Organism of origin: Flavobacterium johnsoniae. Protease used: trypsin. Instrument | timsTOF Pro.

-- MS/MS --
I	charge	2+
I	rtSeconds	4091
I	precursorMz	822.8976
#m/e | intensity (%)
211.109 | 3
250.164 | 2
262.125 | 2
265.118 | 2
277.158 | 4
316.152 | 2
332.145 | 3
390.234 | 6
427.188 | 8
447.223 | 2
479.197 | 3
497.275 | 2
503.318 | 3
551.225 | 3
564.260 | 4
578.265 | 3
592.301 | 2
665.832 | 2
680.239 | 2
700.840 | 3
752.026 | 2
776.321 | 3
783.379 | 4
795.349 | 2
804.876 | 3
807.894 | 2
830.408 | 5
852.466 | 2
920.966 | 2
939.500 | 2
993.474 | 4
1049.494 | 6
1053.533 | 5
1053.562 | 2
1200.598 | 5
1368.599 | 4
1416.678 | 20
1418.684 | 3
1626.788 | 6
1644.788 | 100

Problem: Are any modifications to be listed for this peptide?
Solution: No reportable modification.

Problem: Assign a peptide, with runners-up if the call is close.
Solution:
1. DLSEFNSYWLDKK - 0.99

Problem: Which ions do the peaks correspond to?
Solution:
- 1644.788: p
- 1416.678: y11
- 427.188: b4-18
- 390.234: y3
- 1200.598: y9
- 1053.533: y8
- 776.321: b7-17
- 211.109: b2-18
- 503.318: y4
- 551.225: NSYW internal
- 852.466: y6
- 939.500: y7
- 592.301: y9-17^2
- 316.152: b3

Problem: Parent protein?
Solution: Nucleotidyl transferase (Fjoh_0349, A5FN27), residues 117 to 129.

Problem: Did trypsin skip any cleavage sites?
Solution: The number of missed sites is 1: after K12.